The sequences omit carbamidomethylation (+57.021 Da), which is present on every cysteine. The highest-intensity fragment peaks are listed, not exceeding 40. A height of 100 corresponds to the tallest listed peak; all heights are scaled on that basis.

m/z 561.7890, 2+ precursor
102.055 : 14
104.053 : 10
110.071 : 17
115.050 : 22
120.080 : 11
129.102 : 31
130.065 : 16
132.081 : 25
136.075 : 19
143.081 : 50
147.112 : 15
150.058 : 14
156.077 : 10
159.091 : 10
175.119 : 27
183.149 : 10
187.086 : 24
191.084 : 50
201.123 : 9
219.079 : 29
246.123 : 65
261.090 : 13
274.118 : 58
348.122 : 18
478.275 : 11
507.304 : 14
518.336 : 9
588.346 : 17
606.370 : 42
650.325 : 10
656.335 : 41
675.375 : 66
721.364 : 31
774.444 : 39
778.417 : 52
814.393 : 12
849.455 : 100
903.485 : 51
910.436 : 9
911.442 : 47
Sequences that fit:
- SWAGDVGFRK (0.99)
Modifications: none | Molecular formula: C51H75N15O14 | Calculated monoisotopic mass: 1121.5618 Da | Precursor error: +1.5 ppm | Explained intensity: 36% | Cleavages seen: 5 of 9 | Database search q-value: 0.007 | Protein match: Protein SLFN14 (SLFN14, P0C7P3) | Taxon: Homo sapiens | Observed mass: 1121.563 Da
Fragment annotation:
| m/z | ion |
|---|---|
| 849.46 | y8 |
| 246.12 | a2 |
| 274.12 | b2 |
| 778.42 | y7 |
| 606.37 | y5 |
| 129.10 | y1-H2O |
| 147.11 | y1 |
| 507.30 | y4 |
| 120.08 | Imm-F |
| 159.09 | Imm-W |

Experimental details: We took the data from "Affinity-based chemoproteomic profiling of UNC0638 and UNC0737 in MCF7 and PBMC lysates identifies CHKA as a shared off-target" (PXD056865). Origin (species): Homo sapiens. Affinity-based chemoproteomics was used to find protein targets of the G9a/GLP inhibitor UNC0638 and its inactive control UNC0737. A biotinylated UNC0638 analogue on streptavidin beads enriched binders from MCF7 or PBMC lysates pre-incubated with DMSO, UNC0638 or UNC0737 as competitors. Sample conditions: strain: peripheral blood mononuclear cells; material: whole cell lysate; extract: affinity pull-down on immobilised UNC0965 (biotinylated UNC0638). Digestion protease: trypsin. Source instrument: Q Exactive. Multiply charged fragments may be listed at their singly charged m/z, since the data were charge-deconvoluted.